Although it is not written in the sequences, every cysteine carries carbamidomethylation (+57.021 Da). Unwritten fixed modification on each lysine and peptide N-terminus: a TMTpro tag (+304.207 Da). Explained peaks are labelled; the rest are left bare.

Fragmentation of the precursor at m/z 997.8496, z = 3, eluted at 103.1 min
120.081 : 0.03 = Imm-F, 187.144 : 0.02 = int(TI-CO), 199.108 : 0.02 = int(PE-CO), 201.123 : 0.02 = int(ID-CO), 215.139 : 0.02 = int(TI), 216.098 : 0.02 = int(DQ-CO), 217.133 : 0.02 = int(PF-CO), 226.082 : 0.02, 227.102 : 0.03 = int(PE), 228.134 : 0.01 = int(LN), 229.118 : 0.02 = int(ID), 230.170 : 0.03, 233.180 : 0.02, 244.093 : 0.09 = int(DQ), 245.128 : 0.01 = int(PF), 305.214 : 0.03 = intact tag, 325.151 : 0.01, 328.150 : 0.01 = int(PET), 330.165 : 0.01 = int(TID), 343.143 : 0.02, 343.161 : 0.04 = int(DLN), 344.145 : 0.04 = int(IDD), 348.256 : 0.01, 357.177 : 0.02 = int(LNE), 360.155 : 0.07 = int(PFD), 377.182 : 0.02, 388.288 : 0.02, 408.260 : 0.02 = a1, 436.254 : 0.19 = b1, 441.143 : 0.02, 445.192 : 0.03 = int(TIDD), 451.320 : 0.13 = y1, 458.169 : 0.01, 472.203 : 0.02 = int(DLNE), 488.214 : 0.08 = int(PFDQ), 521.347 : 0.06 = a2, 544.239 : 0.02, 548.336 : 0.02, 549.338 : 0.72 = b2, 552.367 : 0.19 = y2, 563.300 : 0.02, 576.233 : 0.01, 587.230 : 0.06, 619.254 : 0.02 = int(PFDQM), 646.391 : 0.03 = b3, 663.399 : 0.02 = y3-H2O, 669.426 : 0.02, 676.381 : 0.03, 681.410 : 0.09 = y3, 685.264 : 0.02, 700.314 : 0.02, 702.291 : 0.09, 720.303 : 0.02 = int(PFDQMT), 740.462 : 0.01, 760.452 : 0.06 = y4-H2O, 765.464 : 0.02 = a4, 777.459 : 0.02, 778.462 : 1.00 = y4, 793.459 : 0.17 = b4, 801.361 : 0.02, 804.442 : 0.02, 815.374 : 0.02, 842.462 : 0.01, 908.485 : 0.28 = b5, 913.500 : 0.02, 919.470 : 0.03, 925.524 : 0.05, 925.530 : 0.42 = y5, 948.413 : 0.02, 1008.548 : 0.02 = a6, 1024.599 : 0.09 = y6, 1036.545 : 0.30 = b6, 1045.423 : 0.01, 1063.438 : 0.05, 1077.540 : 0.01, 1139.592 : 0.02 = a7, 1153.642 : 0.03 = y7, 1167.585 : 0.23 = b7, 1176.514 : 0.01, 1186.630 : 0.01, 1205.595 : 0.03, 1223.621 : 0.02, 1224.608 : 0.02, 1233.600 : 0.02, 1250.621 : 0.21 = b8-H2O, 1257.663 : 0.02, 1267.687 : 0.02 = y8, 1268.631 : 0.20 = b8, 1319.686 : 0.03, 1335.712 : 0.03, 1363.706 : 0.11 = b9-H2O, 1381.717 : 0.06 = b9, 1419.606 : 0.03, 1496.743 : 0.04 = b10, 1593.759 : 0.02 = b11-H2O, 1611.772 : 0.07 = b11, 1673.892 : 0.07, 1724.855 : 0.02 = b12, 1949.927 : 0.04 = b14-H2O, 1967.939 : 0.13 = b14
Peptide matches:
1) MIPFDQMTIDDLNEVFPETK [near certain, 99%]
Modified residues: only the fixed ones
Molecular formula: C122[13C]14H213N25[15N]4O41S2
Monoisotopic mass: 2990.5266 Da
Matched intensity: 85%
Cleavages seen: 19 of 19
Taxon: Rattus norvegicus

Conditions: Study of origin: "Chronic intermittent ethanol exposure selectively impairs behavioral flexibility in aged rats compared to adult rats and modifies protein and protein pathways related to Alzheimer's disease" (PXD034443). The sample is from Rattus norvegicus. Hippocampus homogenized in 8 M urea/HEPES by sonication, reduced with TCEP, alkylated with iodoacetamide, trypsin digested; TMTpro labelled, fractionated, phosphopeptides enriched for phospho runs; analysed on Q Exactive HF. Experimental condition: material: hippocampus; time: aged (70 weeks old at start); tmt mix: ethanol gavage and water gavage rats; fraction: 2. Enzyme: trypsin. Analysis was carried out on Q Exactive HF.